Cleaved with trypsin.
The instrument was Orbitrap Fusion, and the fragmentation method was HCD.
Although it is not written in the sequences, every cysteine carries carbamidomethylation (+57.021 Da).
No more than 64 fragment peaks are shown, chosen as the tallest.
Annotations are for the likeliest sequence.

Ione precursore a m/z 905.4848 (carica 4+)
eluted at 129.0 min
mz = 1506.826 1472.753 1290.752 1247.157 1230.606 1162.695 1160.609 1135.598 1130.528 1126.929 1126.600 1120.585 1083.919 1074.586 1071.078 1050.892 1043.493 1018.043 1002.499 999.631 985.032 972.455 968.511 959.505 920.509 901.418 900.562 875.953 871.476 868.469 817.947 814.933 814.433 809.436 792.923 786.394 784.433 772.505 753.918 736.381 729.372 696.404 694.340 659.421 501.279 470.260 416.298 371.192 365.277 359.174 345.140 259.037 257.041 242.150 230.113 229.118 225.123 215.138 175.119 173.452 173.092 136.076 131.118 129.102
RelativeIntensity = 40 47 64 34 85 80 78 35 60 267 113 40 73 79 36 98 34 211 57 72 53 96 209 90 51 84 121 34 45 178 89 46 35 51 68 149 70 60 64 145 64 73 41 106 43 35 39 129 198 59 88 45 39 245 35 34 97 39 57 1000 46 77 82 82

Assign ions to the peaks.
175.119 -> y1 +R, 416.298 -> y3 +LK, 659.421 -> y6 +SGV, 772.505 -> y7 +I, 900.562 -> y8 +Q, 999.631 -> y9 +V, 1162.695 -> y10 +Y, 1290.752 -> y12 +GA, 696.404 -> y13++ +T, 1506.826 -> y14 +D, 753.918 -> y14++, 817.947 -> y15++ +Q, 868.469 -> y16++ +T, 968.511 -> y18++ +EA, 1018.043 -> y19++ +V, 1074.586 -> y20++ +L, 1160.609 -> y22++ +GD, 1126.600 -> y32+++, 242.150 -> b2 +LQ, 371.192 -> b3 +E, 470.260 -> b4 +V, 784.433 -> b7 +TGR, 736.381 -> b14++, 792.923 -> b15++ +L, 809.436 -> y15-NH3++, 959.505 -> y18-H2O++, 225.123 -> b2-NH3, 173.092 -> internal-TA, 229.118 -> internal-EV, 230.113 -> internal-TQ, 345.140 -> internal-TQD, 136.076 -> Y immonium, 1126.929 -> y32+++ 13C

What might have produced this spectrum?
LQEVTGRPFVTAGDLVEATQDTGAYVQISGVLKR
ID confidence: 99%